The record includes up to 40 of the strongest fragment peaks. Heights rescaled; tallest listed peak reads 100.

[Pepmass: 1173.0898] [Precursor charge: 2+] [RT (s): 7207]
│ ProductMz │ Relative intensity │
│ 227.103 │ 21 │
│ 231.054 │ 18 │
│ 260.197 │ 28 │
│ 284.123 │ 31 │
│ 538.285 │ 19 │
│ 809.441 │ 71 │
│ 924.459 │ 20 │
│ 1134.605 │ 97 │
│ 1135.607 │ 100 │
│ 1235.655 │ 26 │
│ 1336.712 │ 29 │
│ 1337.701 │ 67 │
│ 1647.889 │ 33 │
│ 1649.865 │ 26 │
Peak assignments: 227.103 (internal PE); 260.197 (y2); 284.123 (internal GPE); 538.285 (y4); 809.441 (y7); 924.459 (y8); 1134.605 (y10); 1135.607 (y10 iso1); 1235.655 (y11); 1336.712 (y12); 1647.889 (y15)
Leading candidate: IEDGPEGPTITTPLDGTIYDLK
Assignment confidence: fairly confident, 90%
Modifications: none | Theoretical neutral mass: 2344.1686 Da | Matched intensity: 81% | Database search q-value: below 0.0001 | From protein: Rieske-like [2Fe-2S] domain-containing protein (CHLRE_09g395650v5, A8IZY2) | Residues: 144-165 | Organism: Chlamydomonas reinhardtii | Precursor neutral mass: 2344.165 Da | Order not shown by the fragments: I1-G7, P8-I10, P13-L14, G16-I18, Y19-D20, L21-K22

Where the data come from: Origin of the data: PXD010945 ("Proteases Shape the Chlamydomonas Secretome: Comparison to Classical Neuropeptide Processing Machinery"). Derived from Chlamydomonas reinhardtii. Recorded for this sample: material: soluble secretome of mating gametes; extract: SDS-PAGE gel slice, tryptic digest. Cleaved with trypsin. Source instrument: Orbitrap Fusion.